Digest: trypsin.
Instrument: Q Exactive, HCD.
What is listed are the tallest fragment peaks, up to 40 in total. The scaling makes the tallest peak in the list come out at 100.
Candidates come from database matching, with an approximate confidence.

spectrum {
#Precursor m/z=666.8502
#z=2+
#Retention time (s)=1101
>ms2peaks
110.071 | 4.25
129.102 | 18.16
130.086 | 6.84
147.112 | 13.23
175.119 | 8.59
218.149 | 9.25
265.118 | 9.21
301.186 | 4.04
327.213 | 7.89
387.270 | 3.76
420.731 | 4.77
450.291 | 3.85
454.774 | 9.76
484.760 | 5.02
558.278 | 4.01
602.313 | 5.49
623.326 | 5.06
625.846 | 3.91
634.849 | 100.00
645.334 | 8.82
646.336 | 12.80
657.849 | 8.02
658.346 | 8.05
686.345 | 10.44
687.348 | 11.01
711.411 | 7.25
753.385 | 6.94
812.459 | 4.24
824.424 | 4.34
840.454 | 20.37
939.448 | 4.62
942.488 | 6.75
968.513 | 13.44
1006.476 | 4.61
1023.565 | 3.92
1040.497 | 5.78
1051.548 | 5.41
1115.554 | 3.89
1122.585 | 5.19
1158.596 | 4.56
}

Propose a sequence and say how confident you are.
GIRPSSLEQM(+15.99)AK
Confidence in the match: 99%

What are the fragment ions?
y1-H2O	129.102
y1-NH3	130.086
y1	147.112
y2	218.149
y3-CH4SO	301.186
b3	327.213
b8(2+)	420.731
b9(2+)	484.760
b10(2+)	558.278
precursor-CH4SO(2+)	634.849
precursor-H2O(2+)	657.849
precursor-H2O(2+)+i	658.346
b7	711.411
a8	812.459
b8	840.454
y9-CH4SO	942.488
b9	968.513
y9	1006.476
b10-CH4SO	1051.548
b10	1115.554
b11-CH4SO	1122.585

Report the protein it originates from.
Trifunctional enzyme subunit beta, mitochondrial (HADHB, P55084), residues 280 to 291.

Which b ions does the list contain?
b3, b7, b8, b9 and b10.

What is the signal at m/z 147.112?
The peak at m/z 147.112 comes from y1, that is, the last residue (K), charge 1+.